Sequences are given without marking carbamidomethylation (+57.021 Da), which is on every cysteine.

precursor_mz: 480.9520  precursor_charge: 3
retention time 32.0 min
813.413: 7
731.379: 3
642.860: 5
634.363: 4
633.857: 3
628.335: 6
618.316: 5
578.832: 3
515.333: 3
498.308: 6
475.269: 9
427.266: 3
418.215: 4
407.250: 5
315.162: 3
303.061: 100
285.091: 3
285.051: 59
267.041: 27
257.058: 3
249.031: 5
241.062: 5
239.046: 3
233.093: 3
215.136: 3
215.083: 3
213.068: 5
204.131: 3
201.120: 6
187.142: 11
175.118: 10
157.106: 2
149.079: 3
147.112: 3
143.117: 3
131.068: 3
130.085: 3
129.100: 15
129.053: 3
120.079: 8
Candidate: RQTIEANLALRR
Confidence: confident
Next best: none close
PTMs: none | Formula: C60H109N23O18 | Calculated monoisotopic mass: 1439.8321 Da | Mass error: +1.4 ppm | Share of listed intensity explained: 18% | Cleavages seen: 6 of 11 | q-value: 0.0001 | Protein match: ATP synthase epsilon chain, chloroplastic (atpE, P09468) | Location: 110-121 | Measured neutral mass: 1439.834 Da | Stretches of unproven order: T3-E5, A6-N7, A9-R11
Ion assignments:
813.413: 7 <b7>
731.379: 3 <?>
642.860: 5 <y11++>
634.363: 4 <y11-NH3++>
633.857: 3 <b11++>
628.335: 6 <b5>
618.316: 5 <?>
578.832: 3 <y10++>
515.333: 3 <y4>
498.308: 6 <y4-NH3>
475.269: 9 <parent-NH3+++>
427.266: 3 <y3-NH3>
418.215: 4 <?>
407.250: 5 <y7++>
315.162: 3 <?>
303.061: 100 <?>
285.091: 3 <?>
285.051: 59 <?>
267.041: 27 <?>
257.058: 3 <?>
249.031: 5 <?>
241.062: 5 <?>
239.046: 3 <?>
233.093: 3 <?>
215.136: 3 <?>
215.083: 3 <?>
213.068: 5 <?>
204.131: 3 <?>
201.120: 6 <?>
187.142: 11 <?>
175.118: 10 <y1>
157.106: 2 <y1-H2O>
149.079: 3 <?>
147.112: 3 <?>
143.117: 3 <?>
131.068: 3 <?>
130.085: 3 <?>
129.100: 15 <?>
129.053: 3 <?>
120.079: 8 <?>

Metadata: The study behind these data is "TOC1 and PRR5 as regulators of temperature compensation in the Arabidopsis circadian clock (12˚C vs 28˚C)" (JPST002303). Taxon: Arabidopsis thaliana. Digestion enzyme: trypsin. Mass spectrometer: Orbitrap Exploris 480. Fragmentation method: HCD.